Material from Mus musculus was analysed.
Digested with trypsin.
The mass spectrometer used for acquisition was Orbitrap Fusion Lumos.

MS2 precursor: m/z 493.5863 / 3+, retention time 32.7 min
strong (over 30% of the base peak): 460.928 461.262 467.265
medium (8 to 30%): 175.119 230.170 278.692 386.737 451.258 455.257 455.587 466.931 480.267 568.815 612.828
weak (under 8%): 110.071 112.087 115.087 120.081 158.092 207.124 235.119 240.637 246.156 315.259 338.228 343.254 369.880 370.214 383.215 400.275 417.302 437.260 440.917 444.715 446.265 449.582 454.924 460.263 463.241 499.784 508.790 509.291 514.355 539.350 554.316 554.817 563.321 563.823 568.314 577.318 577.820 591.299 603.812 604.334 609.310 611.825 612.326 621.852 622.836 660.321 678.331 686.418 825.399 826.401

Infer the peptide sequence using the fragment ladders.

At charge 3+, a precursor m/z of 493.5863 gives a neutral mass of 1477.737 Da.

y ions read from the C-terminal end; the starting point is water plus a proton (19.018):
y1 175.119: +156.101 = R
y2 246.156: +71.037 = A
y3 383.215: +137.059 = H
y4 480.267: +97.052 = P
y5 609.310: +129.043 = E
Intact peptide (MH+) less the final y ion: 869.43 = residues left unassigned

b ions: N-terminus first, starting mass one proton (1.007):
b1 343.254: +342.247 = L/I with the terminal +229.16
b2 400.275: +57.021 = G

Joining the ladders at b 400.275 and y 609.310: 470.17 = residues left unassigned

Together the steps give [+229.1629]-LG[gap 470.17]EPHAR, with each open stretch written as its mass. Leu and Ile weigh the same, so both are written L.

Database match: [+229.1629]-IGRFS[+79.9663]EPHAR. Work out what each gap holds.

470.17 = RFS[+79.9663] (calculated 470.168)
Its calculated mass is 1477.739 Da, and the precursor gives 1477.737.

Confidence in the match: very strong
Annotation:
m/z 110.07: Imm-H
m/z 112.09: Imm-R-NH3
m/z 120.08: Imm-F
m/z 158.09: y1-NH3+
m/z 175.12: y1+
m/z 230.17: whole tag
m/z 240.64: y4++
m/z 246.16: y2+
m/z 278.69: b3++
m/z 315.26: a1+
m/z 343.25: b1+
m/z 383.22: y3+
m/z 386.74: b5-H3PO4++
m/z 400.28: b2+
m/z 451.26: b6-H3PO4++
m/z 460.93: prec-H3PO4+++
m/z 463.24: y4-NH3+
m/z 480.27: y4+
m/z 499.78: b7-H3PO4++
m/z 539.35: b3-NH3+
m/z 568.31: b8-H3PO4++
m/z 591.30: y5-H2O+
m/z 609.31: y5+
m/z 678.33: y6-H3PO4+
m/z 686.42: b4-NH3+
m/z 825.40: y7-H3PO4+